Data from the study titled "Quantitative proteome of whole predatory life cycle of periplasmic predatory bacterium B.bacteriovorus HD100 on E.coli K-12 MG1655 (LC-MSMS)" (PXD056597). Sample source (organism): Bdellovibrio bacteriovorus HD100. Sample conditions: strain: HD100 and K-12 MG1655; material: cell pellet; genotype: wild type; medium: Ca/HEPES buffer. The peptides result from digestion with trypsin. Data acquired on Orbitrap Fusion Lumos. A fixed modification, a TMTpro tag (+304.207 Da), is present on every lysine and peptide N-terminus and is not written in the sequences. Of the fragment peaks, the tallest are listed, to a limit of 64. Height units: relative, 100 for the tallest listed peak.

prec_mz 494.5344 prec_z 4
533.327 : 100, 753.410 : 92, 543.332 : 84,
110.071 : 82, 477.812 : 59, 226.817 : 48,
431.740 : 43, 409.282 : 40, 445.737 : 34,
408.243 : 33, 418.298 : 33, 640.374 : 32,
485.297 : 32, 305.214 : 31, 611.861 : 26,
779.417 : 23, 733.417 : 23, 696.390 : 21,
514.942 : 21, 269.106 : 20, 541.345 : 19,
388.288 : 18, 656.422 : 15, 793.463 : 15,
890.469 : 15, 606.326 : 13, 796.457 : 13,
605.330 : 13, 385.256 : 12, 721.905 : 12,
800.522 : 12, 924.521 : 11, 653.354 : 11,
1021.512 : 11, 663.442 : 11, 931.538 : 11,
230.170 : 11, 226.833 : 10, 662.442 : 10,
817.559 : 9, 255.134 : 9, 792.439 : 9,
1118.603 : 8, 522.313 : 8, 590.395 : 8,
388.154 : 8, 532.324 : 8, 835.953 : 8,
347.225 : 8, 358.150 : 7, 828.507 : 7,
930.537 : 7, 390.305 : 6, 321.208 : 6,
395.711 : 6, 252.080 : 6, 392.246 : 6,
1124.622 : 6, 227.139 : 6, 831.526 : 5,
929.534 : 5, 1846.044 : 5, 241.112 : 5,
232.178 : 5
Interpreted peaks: 817.559: y4, 409.282: y4 2+, 477.812: y5 2+, 543.332: y6 2+, 611.861: y7 2+, 408.243: y7 3+, 640.374: y8 2+, 721.905: y9 2+, 779.417: y10 2+, 418.298: b1, 533.327: b2, 696.390: b3, 753.410: b4, 890.469: b5, 445.737: b5 2+, 1021.512: b6, 590.395: y2-NH3, 390.305: a1, 241.112: internal-HM-CO, 269.106: internal-HM, 358.150: internal-YGH, 110.071: Imm-H, 305.214: intact tag
Leading candidate: LDYGHMHPIRK
Certainty: 99%
Calculated mass: 1974.1119 Da
Precursor mass error: -1.7 ppm
Share of listed intensity explained: 61%
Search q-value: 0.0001
Protein: ABC-type dipeptide transport system, ATPase component (dppD, Q6MNM5)
Species: Bdellovibrio bacteriovorus
Order not shown by the fragments: P8-K11